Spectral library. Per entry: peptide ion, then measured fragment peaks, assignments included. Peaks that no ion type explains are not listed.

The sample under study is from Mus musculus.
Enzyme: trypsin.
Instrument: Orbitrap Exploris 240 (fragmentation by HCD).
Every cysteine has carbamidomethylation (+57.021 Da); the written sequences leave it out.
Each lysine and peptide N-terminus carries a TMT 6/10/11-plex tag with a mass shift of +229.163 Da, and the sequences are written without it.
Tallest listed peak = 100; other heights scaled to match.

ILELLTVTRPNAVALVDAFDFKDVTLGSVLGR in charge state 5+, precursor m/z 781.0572
120.081;66 <imm(F)>,
175.119;7 <y1>,
187.144;11 <internal LT-CO>,
215.138;7 <internal LT>,
230.170;26 <cleaved tag>,
343.255;6 <b1>,
345.223;7 <y3>,
531.327;6 <y5>,
585.381;16 <b3>,
588.346;26 <y6>,
620.361;9 <internal DFK>,
634.910;7 <b9++>,
698.466;16 <b4>,
701.430;13 <y7>,
740.458;10 <b11++>,
760.953;28 <y12++>,
775.977;42 <b12++>,
802.478;20 <y8>,
818.467;29 <y13++>,
825.512;37 <b13++>,
861.030;100 <b14++>,
892.000;24 <y14++>,
901.547;12 <y9>,
917.571;39 <b15++>,
927.519;22 <y15++>,
976.528;11 <y16-NH3++>,
985.032;31 <y16++>,
985.536;48 <y16++ iso1>,
1000.910;9 <b23+++>,
1016.574;10 <y10>,
1024.617;15 <b17++>,
1025.123;22 <b17++ iso1>,
1030.903;6 <y27+++>,
1034.565;16 <y17++>,
1091.111;7 <y18++>
Conf.: secure

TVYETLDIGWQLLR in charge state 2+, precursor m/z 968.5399
112.087;6 <imm(R-NH3)>,
136.075;16 <imm(Y)>,
158.092;8 <y1-NH3>,
159.091;29 <imm(W)>,
175.119;41 <y1>,
201.123;8 <internal LD-CO>,
229.118;6 <internal LD>,
230.169;100 <cleaved tag>,
244.107;7 <internal GW>,
303.222;13 <a1>,
315.144;6 <internal WQ>,
331.217;34 <b1>,
402.292;13 <a2>,
430.285;29 <b2>,
593.349;18 <b3>,
694.397;6 <a4>,
722.391;24 <b4>,
772.442;11 <y6>,
823.438;13 <b5>,
885.529;66 <y7>,
936.521;8 <b6>,
1000.554;7 <y8>,
1051.548;39 <b7>,
1113.636;8 <y9>,
1164.632;12 <b8>,
1214.689;15 <y10>,
1221.655;11 <b9>,
1343.728;11 <y11>,
1506.789;14 <y12>,
1507.795;23 <y12 iso1>
Conf.: secure